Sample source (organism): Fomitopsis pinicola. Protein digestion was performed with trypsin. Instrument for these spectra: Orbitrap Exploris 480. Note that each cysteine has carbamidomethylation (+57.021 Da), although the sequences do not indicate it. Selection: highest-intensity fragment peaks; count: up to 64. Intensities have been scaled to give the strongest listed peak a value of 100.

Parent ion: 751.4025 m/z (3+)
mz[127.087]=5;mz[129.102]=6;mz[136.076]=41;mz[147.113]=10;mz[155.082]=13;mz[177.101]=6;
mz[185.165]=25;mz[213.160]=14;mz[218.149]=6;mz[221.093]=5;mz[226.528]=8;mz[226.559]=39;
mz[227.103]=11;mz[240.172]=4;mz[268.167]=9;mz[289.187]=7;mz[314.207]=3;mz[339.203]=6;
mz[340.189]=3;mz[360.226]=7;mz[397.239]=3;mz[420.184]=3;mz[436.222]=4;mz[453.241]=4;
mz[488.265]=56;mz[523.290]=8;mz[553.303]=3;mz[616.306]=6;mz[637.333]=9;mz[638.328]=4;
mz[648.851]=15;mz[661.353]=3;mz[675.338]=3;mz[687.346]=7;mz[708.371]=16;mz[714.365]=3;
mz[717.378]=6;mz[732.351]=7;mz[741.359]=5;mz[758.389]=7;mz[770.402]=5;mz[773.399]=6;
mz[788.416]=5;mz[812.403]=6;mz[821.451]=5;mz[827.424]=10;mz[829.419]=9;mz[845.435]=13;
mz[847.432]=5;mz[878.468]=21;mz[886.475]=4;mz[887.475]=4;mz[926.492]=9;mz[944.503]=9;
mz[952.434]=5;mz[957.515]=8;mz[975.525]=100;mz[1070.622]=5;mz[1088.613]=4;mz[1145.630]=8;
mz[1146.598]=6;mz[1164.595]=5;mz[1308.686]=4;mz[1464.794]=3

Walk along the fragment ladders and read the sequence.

The 3+ precursor at m/z 751.4025 corresponds to a neutral mass of 2251.186 Da.

From the C-terminus, the y series, with water plus one proton (19.018) as its origin:
y1 147.113: +128.095 = K
y2 218.149: +71.036 = A
y3 289.187: +71.038 = A
y4 360.226: +71.039 = A
y5 523.290: +163.064 = Y
y6 637.333: +114.043 = N
y7 708.371: +71.038 = A
y8 821.451: +113.080 = L/I
y9 878.468: +57.017 = G
y10 975.525: +97.057 = P
y11 1088.613: +113.088 = L/I
y12 1145.630: +57.017 = G
y13 1308.686: +163.056 = Y
y? 1464.794: +156.108 = a gap, perhaps R, or G + V
Step from the last y ion to MH+: 787.40 = an unassigned stretch

b ladder (N-terminus first), start = proton (1.007):
b2 213.160: +212.153 = a gap, perhaps L/I + V
b3 314.207: +101.047 = T
b? 717.378: +403.171 = an unassigned stretch
b? 788.416: +71.038 = A
b? 845.435: +57.019 = G
b? 944.503: +99.068 = V
b? 1164.595: +220.092 = a gap, perhaps G + Y

The steps fix <212.153>T<403.171>AGVYGLPGLANYAAAK, where a mass stands for residues that they leave open. Any L could be I.

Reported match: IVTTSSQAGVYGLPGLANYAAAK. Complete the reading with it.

212.153 Da is IV, whose residues add up to 212.152.
403.171 Da is TSSQ, whose residues add up to 403.170.
Calculated mass 2251.185 Da; observed 2251.186 Da.

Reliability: secure, 99%
Fragment annotation: internal-PG-CO 127.087; y1-H2O 129.102; Y immonium 136.076; y1 147.113; internal-PG 155.082; a2 185.165; b2 213.160; y2 218.149; internal-YG 221.093; internal-GLP 268.167; y3 289.187; b3 314.207; internal-PGLA 339.203; y4 360.226; b4-H2O 397.239; internal-ANYA 420.184; y10^2 488.265; y5 523.290; internal-PGLANY 616.306; y6 637.333; y7 708.371; b7 717.378; b8-H2O 770.402; b8 788.416; y8 821.451; b9-H2O 827.424; b9 845.435; y9 878.468; b10-H2O 926.492; b10 944.503; y10 975.525; y11 1088.613; y12 1145.630; b12 1164.595; y13 1308.686; y15 1464.794